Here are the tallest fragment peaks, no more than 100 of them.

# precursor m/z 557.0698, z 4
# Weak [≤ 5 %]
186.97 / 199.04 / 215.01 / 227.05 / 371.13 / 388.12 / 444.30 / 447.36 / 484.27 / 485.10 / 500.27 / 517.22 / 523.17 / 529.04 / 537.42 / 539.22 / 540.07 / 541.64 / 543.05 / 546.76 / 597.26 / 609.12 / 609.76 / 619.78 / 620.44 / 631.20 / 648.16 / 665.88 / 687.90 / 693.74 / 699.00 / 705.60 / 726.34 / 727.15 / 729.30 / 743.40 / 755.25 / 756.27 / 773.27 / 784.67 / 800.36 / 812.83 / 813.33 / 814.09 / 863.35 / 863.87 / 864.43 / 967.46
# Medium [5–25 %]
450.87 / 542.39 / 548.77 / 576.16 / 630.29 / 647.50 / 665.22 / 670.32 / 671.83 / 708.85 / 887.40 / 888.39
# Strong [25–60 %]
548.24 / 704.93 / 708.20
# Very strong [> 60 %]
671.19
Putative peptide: LTADVTGDLTFHGVTKPILVK
Match probability: 99%
Lower-ranked matches: nothing close
Calculated mass: 2224.2467 Da | Precursor mass error: +1.5 ppm | Matched intensity: 19% | Backbone bonds with an ion: 8 of 20 | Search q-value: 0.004
Ions assigned:
mz,ion
704.93,y20(3+)
576.16,y16(3+)
647.50,y18(3+)
542.39,y15(3+)
670.32,y12(2+)
215.01,b2
705.60,b14-18(2+)
609.12,y17(3+)
812.83,y15(2+)
619.78,y11(2+)

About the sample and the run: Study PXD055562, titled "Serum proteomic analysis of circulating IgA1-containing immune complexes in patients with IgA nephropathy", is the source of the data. Recorded for this sample: organism: Homo sapiens; material: blood serum; extract: polymeric IgA1 fraction. Protein cleavage by trypsin. Acquisition instrument: LTQ Orbitrap Velos. Low-resolution MS/MS; allow 0.5 m/z on fragment masses.